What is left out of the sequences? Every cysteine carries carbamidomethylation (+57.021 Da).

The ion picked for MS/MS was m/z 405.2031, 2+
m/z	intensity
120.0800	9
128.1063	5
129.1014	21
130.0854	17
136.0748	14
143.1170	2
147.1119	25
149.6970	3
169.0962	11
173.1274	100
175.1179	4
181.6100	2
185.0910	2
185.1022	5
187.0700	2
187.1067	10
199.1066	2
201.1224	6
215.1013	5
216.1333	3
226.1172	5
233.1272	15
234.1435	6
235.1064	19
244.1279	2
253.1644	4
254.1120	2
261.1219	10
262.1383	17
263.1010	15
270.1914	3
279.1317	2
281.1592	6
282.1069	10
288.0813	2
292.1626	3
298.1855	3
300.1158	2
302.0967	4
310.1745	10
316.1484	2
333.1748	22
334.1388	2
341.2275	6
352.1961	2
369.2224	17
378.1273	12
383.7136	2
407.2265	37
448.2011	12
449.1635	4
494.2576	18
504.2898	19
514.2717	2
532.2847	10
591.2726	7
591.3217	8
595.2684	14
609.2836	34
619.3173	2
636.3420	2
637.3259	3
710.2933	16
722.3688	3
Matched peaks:
129.1014 → y1-18
130.0854 → y1-17
136.0748 → Y immonium
147.1119 → y1
173.1274 → a2
185.0910 → SP internal
201.1224 → b2
233.1272 → PY-28 internal
261.1219 → PY internal
282.1069 → DSP-18 internal
292.1626 → y2-18
300.1158 → DSP internal
310.1745 → y2
316.1484 → b3
407.2265 → y3
494.2576 → y4
591.2726 → y5-18
609.2836 → y5
722.3688 → y6
Rank 1: SIDSPYK
Certainty: 99%
Modifications: none; Molecular formula: C36H56N8O13; Theoretical neutral mass: 808.3967 Da; Precursor error: -6.2 ppm; Matched intensity: 52%; Bond coverage: 6 of 6

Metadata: The proteins were cleaved with trypsin. Acquisition details: instrument Orbitrap Fusion Lumos, fragmentation HCD.